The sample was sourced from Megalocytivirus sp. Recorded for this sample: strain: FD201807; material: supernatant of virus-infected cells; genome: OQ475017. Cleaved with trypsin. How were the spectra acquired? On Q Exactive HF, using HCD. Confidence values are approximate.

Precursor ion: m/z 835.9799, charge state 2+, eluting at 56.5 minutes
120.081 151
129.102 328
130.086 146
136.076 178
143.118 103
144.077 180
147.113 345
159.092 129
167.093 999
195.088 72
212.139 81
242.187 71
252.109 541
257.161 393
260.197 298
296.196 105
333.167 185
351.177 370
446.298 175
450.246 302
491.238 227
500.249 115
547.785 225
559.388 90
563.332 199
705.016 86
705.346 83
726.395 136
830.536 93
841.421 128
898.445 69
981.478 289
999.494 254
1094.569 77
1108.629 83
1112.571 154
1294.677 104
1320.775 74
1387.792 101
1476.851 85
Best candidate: H(cam)GVVLYDGTILSVIK (favoured) / (cam)-HGVVLYDGTILSVIK (outside chance)
From protein: ORF023R (A0A8A6RL76); Residues: 76-90; Species: Megalocytivirus sp.
Assignments (first sequence):
129.10  y1-H2O+
130.09  y1-NH3+
136.08  immonium Y
147.11  y1+
167.09  a1+
242.19  y2-H2O+
252.11  b2+
260.20  y2+
333.17  b3-H2O+
351.18  b3+
446.30  y4+
450.25  b4+
491.24  b9-H2O++
500.25  b9++
547.79  b10-H2O++
559.39  y5+
563.33  b5+
726.40  b6+
830.54  y8+
841.42  b7+
898.45  b8+
981.48  b9-H2O+
999.49  b9+
1094.57  b10-H2O+
1108.63  y10+
1112.57  b10+
1294.68  b12-H2O+
1320.78  y12+
1476.85  y14+